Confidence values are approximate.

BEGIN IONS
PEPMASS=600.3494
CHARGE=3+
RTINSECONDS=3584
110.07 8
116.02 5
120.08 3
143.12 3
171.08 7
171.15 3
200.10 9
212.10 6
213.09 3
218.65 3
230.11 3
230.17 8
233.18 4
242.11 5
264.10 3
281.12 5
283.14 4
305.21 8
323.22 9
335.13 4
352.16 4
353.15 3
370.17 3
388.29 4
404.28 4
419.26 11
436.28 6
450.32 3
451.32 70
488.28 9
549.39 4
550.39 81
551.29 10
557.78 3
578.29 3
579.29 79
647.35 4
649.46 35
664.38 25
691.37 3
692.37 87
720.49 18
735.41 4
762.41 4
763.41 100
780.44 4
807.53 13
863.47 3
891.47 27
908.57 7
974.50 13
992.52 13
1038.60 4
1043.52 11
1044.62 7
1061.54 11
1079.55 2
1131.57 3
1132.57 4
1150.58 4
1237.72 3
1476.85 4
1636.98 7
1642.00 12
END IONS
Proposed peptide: (tmtpro)-NC(cam)IAQTSAVVK(tmtpro) 99%
PTMs: a TMTpro tag on the N-terminus, carbamidomethylation on C2 and a TMTpro tag on K11 | Theoretical neutral mass: 1798.0268 Da | Precursor error: -0.2 ppm | Bonds covered: 10 of 10 | Observed mass: 1798.026 Da | Order taken from the database: none
Labelled peaks:
451.32	y1+
550.39	y2+
649.46	y3+
720.49	y4+
807.53	y5+
908.57	y6+
419.26	b1+
579.29	b2+
692.37	b3+
763.41	b4+
891.47	b5+
992.52	b6+
1079.55	b7+
1150.58	b8+
974.50	b6-H2O+
1061.54	b7-H2O+
1132.57	b8-H2O+
551.29	a2+
664.38	a3+
735.41	a4+
863.47	a5+
200.10	internal-AQ
212.10	internal-QT-H2O
230.11	internal-QT
305.21	whole tag

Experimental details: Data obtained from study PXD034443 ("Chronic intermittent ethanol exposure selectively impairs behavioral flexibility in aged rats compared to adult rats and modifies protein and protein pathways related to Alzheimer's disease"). Sample source (organism): Rattus norvegicus. Recorded for this sample: material: hippocampus; time: young adult (8 weeks old at start); tmt mix: ethanol gavage and water gavage rats; fraction: 7. Digestion protease: trypsin. Instrument | Q Exactive HF.